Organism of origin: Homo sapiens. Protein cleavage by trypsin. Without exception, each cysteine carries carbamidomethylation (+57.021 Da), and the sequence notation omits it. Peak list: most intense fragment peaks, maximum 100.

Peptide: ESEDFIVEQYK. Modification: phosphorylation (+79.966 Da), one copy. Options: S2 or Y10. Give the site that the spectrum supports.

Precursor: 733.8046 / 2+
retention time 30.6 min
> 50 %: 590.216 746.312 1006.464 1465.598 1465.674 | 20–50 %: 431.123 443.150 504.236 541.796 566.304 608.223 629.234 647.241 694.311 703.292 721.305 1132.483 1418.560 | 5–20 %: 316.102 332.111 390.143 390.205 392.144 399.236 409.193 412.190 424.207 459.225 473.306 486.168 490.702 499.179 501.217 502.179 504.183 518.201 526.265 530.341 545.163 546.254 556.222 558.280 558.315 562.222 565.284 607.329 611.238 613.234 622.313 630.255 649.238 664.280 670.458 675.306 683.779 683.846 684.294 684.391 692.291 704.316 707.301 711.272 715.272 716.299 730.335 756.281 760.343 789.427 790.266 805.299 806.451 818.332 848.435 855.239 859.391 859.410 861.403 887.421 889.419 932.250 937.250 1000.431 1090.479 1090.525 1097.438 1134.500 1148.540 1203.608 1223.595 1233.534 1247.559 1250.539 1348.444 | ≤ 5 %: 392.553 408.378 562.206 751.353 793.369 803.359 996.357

y4 at 647.241, y5 at 746.312 and y7 at 1006.464 will fit Y10 but will not fit S2. So it is Y10: ESEDFIVEQY(+79.97)K.

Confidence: 99%
Fragment ions: 332.111 is SED internal; 390.143 is y2; 392.144 is EDF internal; 518.201 is y3; 590.216 is b5-18; 608.223 is b5; 629.234 is y4-18; 647.241 is y4; 703.292 is b6-18; 721.305 is b6; 746.312 is y5; 859.391 is y6; 1006.464 is y7; 1250.539 is y9